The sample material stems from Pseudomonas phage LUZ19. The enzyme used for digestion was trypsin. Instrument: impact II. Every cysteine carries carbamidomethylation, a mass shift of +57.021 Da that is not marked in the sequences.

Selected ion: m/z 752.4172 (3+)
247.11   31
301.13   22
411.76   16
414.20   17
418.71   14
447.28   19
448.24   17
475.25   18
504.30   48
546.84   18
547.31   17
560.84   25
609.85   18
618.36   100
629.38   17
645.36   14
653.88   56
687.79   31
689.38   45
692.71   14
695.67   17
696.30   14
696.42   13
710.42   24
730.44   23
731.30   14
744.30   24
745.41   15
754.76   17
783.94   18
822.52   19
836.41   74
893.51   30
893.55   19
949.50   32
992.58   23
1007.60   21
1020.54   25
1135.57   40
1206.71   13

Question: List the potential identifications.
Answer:
* KVRPELVANLDALM[Oxidation]AAVETAK: 99%

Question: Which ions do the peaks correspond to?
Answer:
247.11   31 none
301.13   22 none
411.76   16 b7(2+)
414.20   17 none
418.71   14 y8(2+)
447.28   19 b8(2+)
448.24   17 y4
475.25   18 y9(2+)
504.30   48 b9(2+)
546.84   18 none
547.31   17 y5
560.84   25 b10(2+)
609.85   18 b11-NH3(2+)
618.36   100 none
629.38   17 none
645.36   14 b12-NH3(2+)
653.88   56 b12(2+)
687.79   31 none
689.38   45 y7
692.71   14 none
695.67   17 none
696.30   14 none
696.42   13 none
710.42   24 b13(2+)
730.44   23 none
731.30   14 none
744.30   24 none
745.41   15 none
754.76   17 none
783.94   18 b14(2+)
822.52   19 b7
836.41   74 y8
893.51   30 none
893.55   19 b8
949.50   32 y9
992.58   23 none
1007.60   21 b9
1020.54   25 y10
1135.57   40 y11
1206.71   13 none

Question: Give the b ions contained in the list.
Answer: b7, b8, b9, b10, b12, b13 and b14.

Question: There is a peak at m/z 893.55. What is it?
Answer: m/z 893.55: b8, the first 8 residues (KVRPELVA), charge 1+.